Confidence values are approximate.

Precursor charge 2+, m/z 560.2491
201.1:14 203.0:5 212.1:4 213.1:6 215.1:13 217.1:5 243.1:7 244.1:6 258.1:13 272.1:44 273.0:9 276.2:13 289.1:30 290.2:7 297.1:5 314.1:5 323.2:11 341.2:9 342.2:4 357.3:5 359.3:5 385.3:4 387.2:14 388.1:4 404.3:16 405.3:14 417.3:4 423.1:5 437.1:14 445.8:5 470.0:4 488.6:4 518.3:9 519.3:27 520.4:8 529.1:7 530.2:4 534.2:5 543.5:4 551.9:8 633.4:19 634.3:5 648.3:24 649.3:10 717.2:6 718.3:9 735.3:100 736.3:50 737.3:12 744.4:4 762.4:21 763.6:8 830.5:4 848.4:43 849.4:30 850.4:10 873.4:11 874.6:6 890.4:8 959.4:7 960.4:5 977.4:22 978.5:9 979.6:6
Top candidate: AAELSEDDNR [99%]
Modifications: none
Chemical formula: C43H70N14O21
Precursor error: -0.3 ppm
Cleavages seen: 7 of 9
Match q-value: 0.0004
Neutral mass: 1118.484 Da
Cleavage: one end was not made by the enzyme
Annotation: 735.3 is y6, 736.3 is y6 isotope, 272.1 is b3, 848.4 is y7, 289.1 is y2, 519.3 is y4, 648.3 is y5, 977.4 is y8, 404.3 is y3, 387.2 is y3-NH3, 649.3 is y5 isotope, 978.5 is y8 isotope, 718.3 is y6-NH3, 520.4 is y4 isotope, 959.4 is y8-H2O, 717.2 is y6-H2O, 357.3 is a4, 385.3 is b4, 388.1 is y3-NH3 isotope

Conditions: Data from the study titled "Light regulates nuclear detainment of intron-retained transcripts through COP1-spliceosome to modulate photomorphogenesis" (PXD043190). Species: Arabidopsis thaliana. Sample conditions: genotype: DCS6 overexpression (YFP tag); treatment: immunoprecipitation bait DCS6 (YFP tag). Cleaved with trypsin. Spectra were recorded on Orbitrap Fusion using HCD fragmentation. Fragment masses are of low resolution, good to about 0.5 m/z.